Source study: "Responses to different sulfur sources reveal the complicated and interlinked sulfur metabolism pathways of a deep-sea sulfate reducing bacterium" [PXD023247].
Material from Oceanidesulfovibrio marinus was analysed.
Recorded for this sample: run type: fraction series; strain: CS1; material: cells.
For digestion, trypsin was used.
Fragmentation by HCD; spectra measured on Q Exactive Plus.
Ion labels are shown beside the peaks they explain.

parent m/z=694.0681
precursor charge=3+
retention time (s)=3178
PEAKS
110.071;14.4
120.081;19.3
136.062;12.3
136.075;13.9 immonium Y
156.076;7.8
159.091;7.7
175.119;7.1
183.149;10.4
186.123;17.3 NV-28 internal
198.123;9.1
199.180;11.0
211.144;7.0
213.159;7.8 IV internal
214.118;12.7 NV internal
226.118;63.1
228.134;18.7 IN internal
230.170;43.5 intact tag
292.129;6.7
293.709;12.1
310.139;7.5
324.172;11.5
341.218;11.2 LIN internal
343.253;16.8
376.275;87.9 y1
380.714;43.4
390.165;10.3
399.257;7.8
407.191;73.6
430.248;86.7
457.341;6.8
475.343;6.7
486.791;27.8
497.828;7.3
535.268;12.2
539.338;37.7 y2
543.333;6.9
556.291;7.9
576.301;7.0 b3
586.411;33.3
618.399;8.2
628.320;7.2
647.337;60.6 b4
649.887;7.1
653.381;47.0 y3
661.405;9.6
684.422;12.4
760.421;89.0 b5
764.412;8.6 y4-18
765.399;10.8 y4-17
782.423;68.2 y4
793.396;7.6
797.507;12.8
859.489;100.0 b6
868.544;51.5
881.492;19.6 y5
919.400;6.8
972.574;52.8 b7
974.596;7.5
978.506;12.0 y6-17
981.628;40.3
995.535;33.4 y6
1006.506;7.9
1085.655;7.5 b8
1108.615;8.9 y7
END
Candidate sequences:
- [TMT6plex]-MTNAIVLINVENYK[TMT6plex] [high]
PTMs: a TMT 6/10/11-plex tag on the N-terminus and a TMT 6/10/11-plex tag on K14
Elemental formula: C88[13C]8H160N20[15N]2O26S
Calculated monoisotopic mass: 2079.1804 Da
Intensity explained: 51%
Backbone bonds with an ion: 11 of 13
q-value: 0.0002
Protein: Lrp/AsnC family transcriptional regulator (DQK91_05615, A0A6P1ZI76)
Observed mass: 2079.182 Da
Stretches of unproven order: M1-N3